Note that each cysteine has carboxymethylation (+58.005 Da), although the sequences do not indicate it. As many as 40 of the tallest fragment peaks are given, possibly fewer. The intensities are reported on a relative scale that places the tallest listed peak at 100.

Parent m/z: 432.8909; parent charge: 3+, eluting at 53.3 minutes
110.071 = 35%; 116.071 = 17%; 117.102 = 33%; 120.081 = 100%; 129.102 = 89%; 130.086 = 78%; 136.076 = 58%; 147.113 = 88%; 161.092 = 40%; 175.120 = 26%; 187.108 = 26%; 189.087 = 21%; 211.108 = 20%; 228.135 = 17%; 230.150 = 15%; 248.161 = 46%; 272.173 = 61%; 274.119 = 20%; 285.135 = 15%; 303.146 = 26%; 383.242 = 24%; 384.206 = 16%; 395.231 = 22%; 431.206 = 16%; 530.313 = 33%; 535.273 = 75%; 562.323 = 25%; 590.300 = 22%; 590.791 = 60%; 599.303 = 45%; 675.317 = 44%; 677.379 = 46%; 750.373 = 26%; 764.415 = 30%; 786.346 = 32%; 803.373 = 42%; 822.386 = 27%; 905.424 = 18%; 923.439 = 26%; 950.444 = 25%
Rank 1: VQYRPEEFTK
Probability: 0.99
Mods: none | Chemical formula: C59H89N15O18 | Calculated monoisotopic mass: 1295.6510 Da | Error: -0.1 ppm | Bonds covered: 6 of 9 | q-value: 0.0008 | Protein: Disks large homolog 5 (DLG5, Q8TDM6) | Observed mass: 1295.651 Da | Order not shown by the fragments: Y3-R4, P5-E7
Peaks accounted for:
ion	m/z
y2-NH3++	116.071
Imm-F	120.081
y1-H2O	129.102
y1-NH3	130.086
Imm-Y	136.076
y1	147.113
b2-NH3	211.108
b2	228.135
y2-H2O	230.150
y2	248.161
y3	395.231
y8++	535.273
y9-H2O++	590.300
y9-NH3++	590.791
y9++	599.303
y6	750.373
Further peaks fit a co-eluting peptide: TSFFHVK, 2+, precursor 433.23. Ions: b2 189.087, y3 383.242, y4 530.313, y5 677.379, y6 764.415

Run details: The sample was sourced from Homo sapiens. Experimental condition: material: immortalized podocytes, streptavidin pulldown; treatment: BioID bait Rac1; genotype: nucleotide-free mutant. Proteins were subjected to digestion with trypsin. Data were collected on Orbitrap Fusion.